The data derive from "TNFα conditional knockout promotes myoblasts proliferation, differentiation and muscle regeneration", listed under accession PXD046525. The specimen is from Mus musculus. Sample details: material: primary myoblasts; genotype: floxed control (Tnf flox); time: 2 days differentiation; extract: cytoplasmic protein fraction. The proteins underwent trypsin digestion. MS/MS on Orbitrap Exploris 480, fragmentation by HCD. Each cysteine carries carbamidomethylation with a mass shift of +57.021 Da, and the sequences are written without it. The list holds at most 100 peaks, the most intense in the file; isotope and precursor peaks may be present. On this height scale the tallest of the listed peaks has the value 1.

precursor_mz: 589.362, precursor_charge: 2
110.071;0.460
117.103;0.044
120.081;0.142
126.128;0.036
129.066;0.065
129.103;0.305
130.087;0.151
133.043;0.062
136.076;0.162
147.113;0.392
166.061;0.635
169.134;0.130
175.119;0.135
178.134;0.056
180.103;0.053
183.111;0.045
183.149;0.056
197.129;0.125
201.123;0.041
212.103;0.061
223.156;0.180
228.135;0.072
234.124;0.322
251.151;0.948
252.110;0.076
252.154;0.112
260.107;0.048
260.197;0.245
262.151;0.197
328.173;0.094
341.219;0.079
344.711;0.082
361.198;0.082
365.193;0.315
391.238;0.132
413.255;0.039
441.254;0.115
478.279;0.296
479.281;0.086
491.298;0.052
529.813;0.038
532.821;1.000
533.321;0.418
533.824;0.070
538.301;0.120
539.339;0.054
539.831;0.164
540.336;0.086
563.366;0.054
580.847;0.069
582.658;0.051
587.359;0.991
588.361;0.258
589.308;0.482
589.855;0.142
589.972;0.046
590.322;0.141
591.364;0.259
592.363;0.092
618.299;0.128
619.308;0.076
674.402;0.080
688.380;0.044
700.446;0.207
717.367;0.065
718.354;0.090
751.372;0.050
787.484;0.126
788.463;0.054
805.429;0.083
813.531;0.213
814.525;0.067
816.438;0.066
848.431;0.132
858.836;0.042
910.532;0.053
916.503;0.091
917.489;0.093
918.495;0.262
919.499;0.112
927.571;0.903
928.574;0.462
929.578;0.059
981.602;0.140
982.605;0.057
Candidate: IHNLIPVMLK (high, 99%)
Modified residues: none; Backbone bonds with an ion: 9 of 9; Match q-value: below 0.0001; Protein: Atypical kinase COQ8A, mitochondrial (Coq8a, Q60936); Position in protein: 584-593; Measured neutral mass: 1176.709 Da
Labelled peaks:
110.071  imm(H)
129.103  y1-H2O+
130.087  y1-NH3+
147.113  y1+
169.134  internal PV-CO
197.129  internal PV
223.156  a2+
228.135  internal NL
251.151  b2+
252.110  internal HN
252.154  b2+ M+1
260.197  y2+
341.219  internal NLI
344.711  b6++
365.193  b3+
391.238  y3+
441.254  internal IPVM
478.279  b4+
479.281  b4+ M+1
532.821  y9++
533.321  y9++ M+1
533.824  y9++ M+2
563.366  a5+
580.847  prec-NH3++
587.359  y5+
588.361  y5+ M+1
591.364  b5+
592.363  b5+ M+1
700.446  y6+
787.484  b7+
813.531  y7+
927.571  y8+
928.574  y8+ M+1
929.578  y8+ M+2